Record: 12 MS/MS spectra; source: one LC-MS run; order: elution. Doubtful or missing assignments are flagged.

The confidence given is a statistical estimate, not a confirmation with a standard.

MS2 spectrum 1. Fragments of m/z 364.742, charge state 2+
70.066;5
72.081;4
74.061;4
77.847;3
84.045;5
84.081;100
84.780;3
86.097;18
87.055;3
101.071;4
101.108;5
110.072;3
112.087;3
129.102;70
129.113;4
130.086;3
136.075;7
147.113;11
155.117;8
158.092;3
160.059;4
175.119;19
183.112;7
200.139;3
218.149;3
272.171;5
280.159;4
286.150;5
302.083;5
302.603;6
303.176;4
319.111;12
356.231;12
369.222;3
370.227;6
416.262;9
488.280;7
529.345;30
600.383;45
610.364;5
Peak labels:
- y1, 175.119
- y3, 303.176
- y4, 416.262
- y5, 529.345
- y6, 600.383
- b2, 200.139
- y1-NH3, 158.092
- y3-NH3, 286.150
- b2-NH3, 183.112
- a1, 101.108
- precursor-NH3^2, 356.231
- imm(K-NH3), 84.081
- imm(L/I), 86.097
- imm(R-NH3), 112.087
- imm(R), 129.113
Proposed peptides: {"KALLAGR": "45%", "KALIAGR": "45%"}

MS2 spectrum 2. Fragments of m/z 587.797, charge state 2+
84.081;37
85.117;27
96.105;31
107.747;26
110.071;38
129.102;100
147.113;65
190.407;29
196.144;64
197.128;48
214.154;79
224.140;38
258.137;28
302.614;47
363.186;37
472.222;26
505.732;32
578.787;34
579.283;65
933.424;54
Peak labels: nothing assigned
Proposed peptides: unidentified

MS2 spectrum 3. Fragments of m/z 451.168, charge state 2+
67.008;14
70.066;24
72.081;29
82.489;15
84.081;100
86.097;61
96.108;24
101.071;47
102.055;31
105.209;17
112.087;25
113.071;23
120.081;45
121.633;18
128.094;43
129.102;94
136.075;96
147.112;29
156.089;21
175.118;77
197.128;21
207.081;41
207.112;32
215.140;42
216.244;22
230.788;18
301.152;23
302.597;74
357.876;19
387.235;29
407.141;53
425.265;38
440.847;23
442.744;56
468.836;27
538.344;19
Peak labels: nothing assigned
Proposed peptides: no reliable match

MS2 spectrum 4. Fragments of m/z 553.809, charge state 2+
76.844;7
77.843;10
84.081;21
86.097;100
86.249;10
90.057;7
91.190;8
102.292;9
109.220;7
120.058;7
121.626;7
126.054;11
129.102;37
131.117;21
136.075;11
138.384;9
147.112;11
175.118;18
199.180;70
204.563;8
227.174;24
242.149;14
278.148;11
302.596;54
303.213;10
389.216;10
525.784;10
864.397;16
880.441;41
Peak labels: nothing assigned
Proposed peptides: no peptide assigned

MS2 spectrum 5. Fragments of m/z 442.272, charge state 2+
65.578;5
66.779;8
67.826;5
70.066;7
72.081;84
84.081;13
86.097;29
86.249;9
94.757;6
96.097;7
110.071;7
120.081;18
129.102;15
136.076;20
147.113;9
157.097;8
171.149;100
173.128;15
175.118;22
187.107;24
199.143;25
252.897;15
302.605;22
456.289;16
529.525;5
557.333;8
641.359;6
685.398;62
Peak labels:
- y1, 175.118
- y4, 456.289
- y5, 557.333
- y7, 685.398
- b2, 199.143
- a2, 171.149
- int. VG-CO, 129.102
- int. VG, 157.097
- imm(P), 70.066
- imm(V), 72.081
- imm(L/I), 86.097
Proposed peptides: {"VVGATPLAR": "75%"}

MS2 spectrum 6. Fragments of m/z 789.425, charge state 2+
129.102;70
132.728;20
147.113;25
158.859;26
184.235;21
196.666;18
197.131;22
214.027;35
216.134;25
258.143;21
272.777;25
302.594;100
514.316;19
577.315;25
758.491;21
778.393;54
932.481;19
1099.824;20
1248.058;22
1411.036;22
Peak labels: nothing assigned
Proposed peptides: unidentified

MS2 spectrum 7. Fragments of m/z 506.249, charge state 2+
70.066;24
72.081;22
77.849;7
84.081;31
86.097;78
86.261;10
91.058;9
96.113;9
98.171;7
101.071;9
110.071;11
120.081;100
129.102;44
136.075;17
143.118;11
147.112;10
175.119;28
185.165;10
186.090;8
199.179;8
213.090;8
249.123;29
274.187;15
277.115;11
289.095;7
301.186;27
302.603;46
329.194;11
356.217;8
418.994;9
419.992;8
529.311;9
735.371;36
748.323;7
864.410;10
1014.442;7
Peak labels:
- y1, 175.119
- y2, 274.187
- y6, 735.371
- y7, 864.410
- b2, 277.115
- a2, 249.123
- imm(V), 72.081
- imm(Q), 101.071
- imm(F), 120.081
Proposed peptides: {"FEGFQEVR": "65%"}

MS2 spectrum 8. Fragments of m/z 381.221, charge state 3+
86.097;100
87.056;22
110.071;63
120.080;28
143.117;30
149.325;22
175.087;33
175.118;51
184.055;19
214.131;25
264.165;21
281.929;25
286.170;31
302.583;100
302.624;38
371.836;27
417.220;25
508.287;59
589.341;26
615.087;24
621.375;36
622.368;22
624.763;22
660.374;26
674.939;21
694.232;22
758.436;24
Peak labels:
- y1, 175.118
- y4, 508.287
- y5, 621.375
- y6, 758.436
- a1, 87.056
- imm(L/I), 86.097
- imm(H), 110.071
- imm(F), 120.080
Proposed peptides: {"NLGVHISFVR": "90%"}

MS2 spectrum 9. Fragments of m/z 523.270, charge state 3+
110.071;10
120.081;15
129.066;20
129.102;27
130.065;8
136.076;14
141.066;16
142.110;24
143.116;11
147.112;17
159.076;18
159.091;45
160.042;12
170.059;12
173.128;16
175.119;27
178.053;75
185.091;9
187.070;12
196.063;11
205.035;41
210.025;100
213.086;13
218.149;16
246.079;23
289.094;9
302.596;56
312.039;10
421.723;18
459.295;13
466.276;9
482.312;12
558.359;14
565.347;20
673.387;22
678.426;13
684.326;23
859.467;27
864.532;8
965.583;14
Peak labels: nothing assigned
Proposed peptides: no reliable match
Some peaks fit a peptide that may have been co-isolated: QC[Carbamidomethyl]PDVTSVLVYKR (3+, m/z 522.28): y1 175.119, b2 289.094, y3 466.276, y4 565.347, y5 678.426, y7 864.532, y8 965.583

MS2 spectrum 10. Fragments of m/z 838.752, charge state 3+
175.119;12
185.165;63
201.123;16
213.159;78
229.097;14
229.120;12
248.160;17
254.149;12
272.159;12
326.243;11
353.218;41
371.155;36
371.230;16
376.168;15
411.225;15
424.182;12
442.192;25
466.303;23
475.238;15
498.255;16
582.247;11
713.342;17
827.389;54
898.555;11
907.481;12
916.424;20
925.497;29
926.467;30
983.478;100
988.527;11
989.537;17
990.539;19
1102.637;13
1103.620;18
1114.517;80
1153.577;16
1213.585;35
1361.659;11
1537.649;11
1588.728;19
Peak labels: nothing assigned
Proposed peptides: no peptide assigned

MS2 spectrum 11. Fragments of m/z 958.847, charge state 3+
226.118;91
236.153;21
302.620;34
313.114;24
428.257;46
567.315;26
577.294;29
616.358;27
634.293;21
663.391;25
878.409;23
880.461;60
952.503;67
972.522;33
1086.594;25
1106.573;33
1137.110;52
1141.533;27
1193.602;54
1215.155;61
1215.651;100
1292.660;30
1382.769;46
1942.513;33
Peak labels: nothing assigned
Proposed peptides: no peptide assigned

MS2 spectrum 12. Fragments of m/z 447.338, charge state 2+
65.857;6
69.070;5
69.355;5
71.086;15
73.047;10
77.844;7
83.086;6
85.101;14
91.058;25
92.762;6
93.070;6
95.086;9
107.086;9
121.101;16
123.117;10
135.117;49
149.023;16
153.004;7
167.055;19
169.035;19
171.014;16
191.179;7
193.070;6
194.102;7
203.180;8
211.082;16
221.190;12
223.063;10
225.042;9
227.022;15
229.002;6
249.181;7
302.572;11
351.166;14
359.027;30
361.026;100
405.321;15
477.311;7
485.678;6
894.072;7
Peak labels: nothing assigned
Proposed peptides: unknown

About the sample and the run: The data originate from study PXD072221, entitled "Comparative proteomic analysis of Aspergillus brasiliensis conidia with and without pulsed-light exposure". The sample under study is from Aspergillus brasiliensis CBS 101740. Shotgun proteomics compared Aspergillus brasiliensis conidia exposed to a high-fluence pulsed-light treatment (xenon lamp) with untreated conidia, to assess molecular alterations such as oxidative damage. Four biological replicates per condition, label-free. Recorded for this sample: strain: CBS 101740; material: conidia; treatment: untreated control; dose: 0 J/cm2. The proteins underwent trypsin digestion. Instrument used: Q Exactive HF.